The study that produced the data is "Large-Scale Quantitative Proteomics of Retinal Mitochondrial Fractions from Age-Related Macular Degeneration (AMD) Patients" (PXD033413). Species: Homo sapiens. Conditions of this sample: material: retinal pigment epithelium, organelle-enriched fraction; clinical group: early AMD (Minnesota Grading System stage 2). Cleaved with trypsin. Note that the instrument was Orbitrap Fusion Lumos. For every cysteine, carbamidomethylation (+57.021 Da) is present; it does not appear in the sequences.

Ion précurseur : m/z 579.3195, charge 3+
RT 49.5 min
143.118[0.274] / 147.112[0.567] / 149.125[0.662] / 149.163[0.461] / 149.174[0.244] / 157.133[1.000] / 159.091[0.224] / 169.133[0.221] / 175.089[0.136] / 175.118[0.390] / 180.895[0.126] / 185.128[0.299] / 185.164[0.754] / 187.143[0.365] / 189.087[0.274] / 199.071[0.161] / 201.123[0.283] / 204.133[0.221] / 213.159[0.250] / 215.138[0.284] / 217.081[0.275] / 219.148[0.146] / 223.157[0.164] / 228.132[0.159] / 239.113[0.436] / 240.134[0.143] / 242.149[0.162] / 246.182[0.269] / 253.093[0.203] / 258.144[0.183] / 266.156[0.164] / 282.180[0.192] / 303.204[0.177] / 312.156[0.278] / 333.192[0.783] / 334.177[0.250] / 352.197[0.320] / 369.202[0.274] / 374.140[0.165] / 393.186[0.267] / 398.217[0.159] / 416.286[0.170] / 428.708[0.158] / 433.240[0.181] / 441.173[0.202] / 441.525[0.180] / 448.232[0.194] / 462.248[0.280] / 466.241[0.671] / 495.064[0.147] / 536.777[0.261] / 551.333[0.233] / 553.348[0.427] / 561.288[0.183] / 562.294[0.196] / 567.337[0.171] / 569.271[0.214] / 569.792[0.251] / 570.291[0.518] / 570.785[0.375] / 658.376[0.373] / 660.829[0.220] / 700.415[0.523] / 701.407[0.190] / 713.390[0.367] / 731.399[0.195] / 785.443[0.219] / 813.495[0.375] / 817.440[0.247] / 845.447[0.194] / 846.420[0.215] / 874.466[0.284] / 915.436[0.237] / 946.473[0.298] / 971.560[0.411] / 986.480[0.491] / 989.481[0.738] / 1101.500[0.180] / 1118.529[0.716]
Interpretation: TSDHKPVSALFHIGVK
Match probability: 0.99
Mods: none
Precursor mass error: -2.9 ppm
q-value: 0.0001
Source protein: Inositol polyphosphate 5-phosphatase OCRL (OCRL, Q01968)
Position in protein: 521-536
Taxon: Homo sapiens
Observed mass: 1734.937 Da
Order taken from the database: T1-S2, D3-H4, P6-V7, S8-A9
Peak annotations:
147.112 y1
246.182 y2
303.204 y3
416.286 y4
553.348 y5
700.415 y6
813.495 y7
971.560 y9
189.087 b2
441.173 b4
569.271 b5
660.829 b12 2+